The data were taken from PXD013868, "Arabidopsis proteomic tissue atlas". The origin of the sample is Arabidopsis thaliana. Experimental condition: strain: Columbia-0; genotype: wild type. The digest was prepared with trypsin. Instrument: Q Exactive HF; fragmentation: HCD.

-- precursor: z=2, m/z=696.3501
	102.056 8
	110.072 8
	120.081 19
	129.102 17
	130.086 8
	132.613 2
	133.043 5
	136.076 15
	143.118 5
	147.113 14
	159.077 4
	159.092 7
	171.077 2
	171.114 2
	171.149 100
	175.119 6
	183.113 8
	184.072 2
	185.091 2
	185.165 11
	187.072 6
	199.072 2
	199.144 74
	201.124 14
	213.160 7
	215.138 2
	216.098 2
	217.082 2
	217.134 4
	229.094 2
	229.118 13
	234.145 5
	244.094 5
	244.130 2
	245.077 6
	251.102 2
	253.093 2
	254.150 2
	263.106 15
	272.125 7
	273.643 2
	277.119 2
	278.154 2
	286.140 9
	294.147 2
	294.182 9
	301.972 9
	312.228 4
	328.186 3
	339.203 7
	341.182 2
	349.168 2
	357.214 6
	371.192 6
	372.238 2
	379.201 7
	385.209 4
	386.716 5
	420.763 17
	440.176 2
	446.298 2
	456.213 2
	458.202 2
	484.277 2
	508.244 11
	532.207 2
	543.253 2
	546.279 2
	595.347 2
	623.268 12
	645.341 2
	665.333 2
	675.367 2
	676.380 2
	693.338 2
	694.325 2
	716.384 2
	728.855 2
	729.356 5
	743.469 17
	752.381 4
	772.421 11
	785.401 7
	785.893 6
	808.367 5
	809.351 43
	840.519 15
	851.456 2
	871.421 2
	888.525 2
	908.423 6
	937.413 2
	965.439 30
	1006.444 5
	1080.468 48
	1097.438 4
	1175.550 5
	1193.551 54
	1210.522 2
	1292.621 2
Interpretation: VVIDGVWDETMK
Match probability: 99%
Chemical formula: C62H98N14O20S | Theoretical neutral mass: 1390.6803 Da | Precursor error: +3.9 ppm | Matched intensity: 63% | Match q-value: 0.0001 | Measured neutral mass: 1390.686 Da
Peaks accounted for: 102.056 [immonium E], 129.102 [y1-H2O], 130.086 [y1-NH3], 147.113 [y1], 159.092 [immonium W], 171.149 [a2], 185.165 [internal-VI-CO], 199.144 [b2], 201.124 [internal-ID-CO], 213.160 [internal-VI], 217.082 [internal-DE-CO], 229.118 [internal-ID], 245.077 [internal-DE], 272.125 [internal-DGV], 278.154 [y2], 286.140 [internal-IDG], 312.228 [b3], 328.186 [internal-VID], 379.201 [y3], 385.209 [internal-VIDG], 458.202 [internal-DGVW], 484.277 [b5], 508.244 [y4], 532.207 [internal-WDET], 623.268 [y5], 809.351 [y6], 908.423 [y7], 965.439 [y8], 1080.468 [y9], 1175.550 [y10-H2O], 1193.551 [y10], 1292.621 [y11]